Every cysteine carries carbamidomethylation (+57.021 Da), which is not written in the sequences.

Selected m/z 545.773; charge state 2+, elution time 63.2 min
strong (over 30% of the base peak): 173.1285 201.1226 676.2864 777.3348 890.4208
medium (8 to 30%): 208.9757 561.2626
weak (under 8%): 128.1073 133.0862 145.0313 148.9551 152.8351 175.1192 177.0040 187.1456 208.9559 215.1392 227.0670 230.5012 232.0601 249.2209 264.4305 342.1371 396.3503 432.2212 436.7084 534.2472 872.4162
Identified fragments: y1 (175.1192), y3 (432.2212), y4 (561.2626), y5 (676.2864), y6 (777.3348), y7 (890.4208), b2 (201.1226), y7-H2O (872.4162), y7-H2O++ (436.7084), a2 (173.1285), internal-LT-CO (187.1456), internal-LT (215.1392)
Putative IDs:
1) SILTDEQER (confidence 99%)
Chemical formula: C44H75N13O19
Calculated mass: 1089.5302 Da
Explained intensity: 84%
Cleavages seen: 6 of 8
Source protein: Probable E3 ubiquitin-protein ligase TRIML2 (TRIML2, Q8N7C3)
Position in protein: 82-90
Protein's organism: Homo sapiens
Observed mass: 1089.531 Da

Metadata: Source species: Homo sapiens. Protease used: trypsin. The peptide ions were fragmented by HCD.